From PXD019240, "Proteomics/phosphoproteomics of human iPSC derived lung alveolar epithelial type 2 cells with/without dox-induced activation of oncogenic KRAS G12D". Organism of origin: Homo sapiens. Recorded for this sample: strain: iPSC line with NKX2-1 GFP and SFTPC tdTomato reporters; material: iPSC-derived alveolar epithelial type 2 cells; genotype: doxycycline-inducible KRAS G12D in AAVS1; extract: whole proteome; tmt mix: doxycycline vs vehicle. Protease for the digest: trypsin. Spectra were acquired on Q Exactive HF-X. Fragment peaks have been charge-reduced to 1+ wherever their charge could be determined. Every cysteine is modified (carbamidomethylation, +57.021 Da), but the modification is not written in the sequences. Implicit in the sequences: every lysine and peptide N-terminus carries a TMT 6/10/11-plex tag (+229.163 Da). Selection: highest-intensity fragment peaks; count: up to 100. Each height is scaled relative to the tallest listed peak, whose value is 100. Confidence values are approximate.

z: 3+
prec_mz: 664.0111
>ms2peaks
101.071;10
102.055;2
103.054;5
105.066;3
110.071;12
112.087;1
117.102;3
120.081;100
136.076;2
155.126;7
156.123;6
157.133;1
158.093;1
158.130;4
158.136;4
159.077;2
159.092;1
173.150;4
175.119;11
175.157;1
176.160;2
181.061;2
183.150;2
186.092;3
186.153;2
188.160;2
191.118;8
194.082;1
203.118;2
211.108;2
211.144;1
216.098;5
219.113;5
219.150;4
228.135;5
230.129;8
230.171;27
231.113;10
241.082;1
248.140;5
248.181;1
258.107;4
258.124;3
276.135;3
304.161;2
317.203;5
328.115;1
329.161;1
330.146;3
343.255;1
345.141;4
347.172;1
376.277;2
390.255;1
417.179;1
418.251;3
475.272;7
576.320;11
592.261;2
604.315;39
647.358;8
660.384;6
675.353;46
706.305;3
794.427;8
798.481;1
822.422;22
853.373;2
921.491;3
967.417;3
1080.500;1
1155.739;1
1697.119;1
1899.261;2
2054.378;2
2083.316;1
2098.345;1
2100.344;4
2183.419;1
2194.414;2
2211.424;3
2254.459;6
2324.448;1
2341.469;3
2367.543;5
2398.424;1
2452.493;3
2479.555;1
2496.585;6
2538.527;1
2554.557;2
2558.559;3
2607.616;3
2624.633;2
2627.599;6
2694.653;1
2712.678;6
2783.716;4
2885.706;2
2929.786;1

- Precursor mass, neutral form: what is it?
  1989.011 Da, from (m/z − 1.00728) × 3.

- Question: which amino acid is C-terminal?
  R, arginine.

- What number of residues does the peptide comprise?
  14 residues.

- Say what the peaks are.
  y1 +R = 175.119; y5 = 660.384; b1 +S = 317.203; b3 +CD = 592.261; b4 +N = 706.305; b5 +F = 853.373; b6 +N = 967.417; b7 +L = 1080.500; y1-17 = 158.093; imm. Q = 101.071; imm. H = 110.071; imm. R-17 = 112.087; imm. F = 120.081; tag ion = 230.171

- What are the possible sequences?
  SCDNFNLLHPIFQR, near certain

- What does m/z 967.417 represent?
  The peak at m/z 967.417 is assigned to b6, which represents the first 6 residues (SCDNFN), charge 1+.